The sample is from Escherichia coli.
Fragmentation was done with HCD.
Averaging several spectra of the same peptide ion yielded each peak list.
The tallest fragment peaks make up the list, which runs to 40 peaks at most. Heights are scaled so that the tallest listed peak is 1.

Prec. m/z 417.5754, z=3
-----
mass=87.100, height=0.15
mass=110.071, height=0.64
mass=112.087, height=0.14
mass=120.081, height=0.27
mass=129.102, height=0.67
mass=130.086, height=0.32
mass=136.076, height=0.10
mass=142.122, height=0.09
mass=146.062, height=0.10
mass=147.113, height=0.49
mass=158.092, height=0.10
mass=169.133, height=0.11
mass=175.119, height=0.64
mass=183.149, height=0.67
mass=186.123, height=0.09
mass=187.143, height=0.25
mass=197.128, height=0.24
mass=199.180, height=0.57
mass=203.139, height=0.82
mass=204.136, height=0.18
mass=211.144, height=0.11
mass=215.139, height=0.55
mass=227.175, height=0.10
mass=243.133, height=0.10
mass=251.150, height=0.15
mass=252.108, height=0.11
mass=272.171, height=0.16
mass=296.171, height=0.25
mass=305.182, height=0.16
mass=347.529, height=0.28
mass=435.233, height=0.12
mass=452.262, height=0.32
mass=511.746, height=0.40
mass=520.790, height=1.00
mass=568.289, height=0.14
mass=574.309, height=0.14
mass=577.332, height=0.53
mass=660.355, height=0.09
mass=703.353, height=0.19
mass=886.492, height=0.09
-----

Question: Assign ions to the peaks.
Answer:
520.790 → y8++
183.149 → a2
175.119 → y1
110.071 → imm(H)
577.332 → y9++
452.262 → y7++
347.529 → y8+++
120.081 → imm(F)
272.171 → y2
112.087 → imm(R-NH3)
211.144 → b2
158.092 → y1-NH3
886.492 → y7-NH3

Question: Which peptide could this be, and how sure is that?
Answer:
1. PLHNLTRFPR [very strong, 99%]